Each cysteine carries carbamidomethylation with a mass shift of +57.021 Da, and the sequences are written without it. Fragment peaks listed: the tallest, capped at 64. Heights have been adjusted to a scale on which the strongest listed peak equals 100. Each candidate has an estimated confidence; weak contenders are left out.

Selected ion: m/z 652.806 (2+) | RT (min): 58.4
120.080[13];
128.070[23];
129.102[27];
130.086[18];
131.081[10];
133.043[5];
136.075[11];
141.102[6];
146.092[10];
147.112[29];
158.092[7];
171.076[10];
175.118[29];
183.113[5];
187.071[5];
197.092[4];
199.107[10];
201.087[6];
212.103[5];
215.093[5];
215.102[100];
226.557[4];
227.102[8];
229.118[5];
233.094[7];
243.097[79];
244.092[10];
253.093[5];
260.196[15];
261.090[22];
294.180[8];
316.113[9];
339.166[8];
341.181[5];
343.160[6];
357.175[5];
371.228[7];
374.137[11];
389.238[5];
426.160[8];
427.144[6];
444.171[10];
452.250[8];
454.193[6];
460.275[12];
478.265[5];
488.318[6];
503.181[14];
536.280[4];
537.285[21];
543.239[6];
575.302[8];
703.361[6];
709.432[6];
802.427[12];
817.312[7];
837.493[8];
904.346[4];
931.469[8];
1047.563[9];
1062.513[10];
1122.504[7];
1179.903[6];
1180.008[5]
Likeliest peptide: [Delta:H(2)C(2)]-SEMEVQDAELK
Confidence: fairly high, 85%
Alternative assignments: -
Modifications: an acetaldehyde adduct on the N-terminus | Monoisotopic mass: 1303.5966 Da | Bonds covered: 9 of 10 | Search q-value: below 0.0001 | From protein: Proliferation-associated protein 2G4 (PA2G4, Q9UQ80) | Location: 345-355 | Taxon: Homo sapiens | Precursor neutral mass: 1303.597 Da | Order taken from the database: S1-E2
Interpreted peaks:
* 129.102 = y1-18
* 130.086 = y1-17
* 147.112 = y1
* 187.071 = internal-DA
* 201.087 = internal-AE
* 215.102 = a2
* 229.118 = internal-EV
* 233.094 = internal-EM-28
* 243.097 = b2
* 244.092 = internal-QD
* 260.196 = y2
* 261.090 = internal-EM
* 316.113 = internal-DAE
* 339.166 = internal-EVQ-18
* 343.160 = internal-VQD
* 357.175 = internal-EVQ
* 371.228 = y3-18
* 374.137 = b3
* 389.238 = y3
* 444.171 = internal-QDAE
* 460.275 = y4
* 503.181 = b4
* 575.302 = y5
* 703.361 = y6
* 802.427 = y7
* 931.469 = y8
* 1062.513 = y9

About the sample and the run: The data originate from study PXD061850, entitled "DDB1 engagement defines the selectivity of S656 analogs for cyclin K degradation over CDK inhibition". The material is from Homo sapiens. Sample details: strain: OCI-AML5; material: cells. Proteins were digested with trypsin. Run on Q Exactive HF, fragmented with HCD.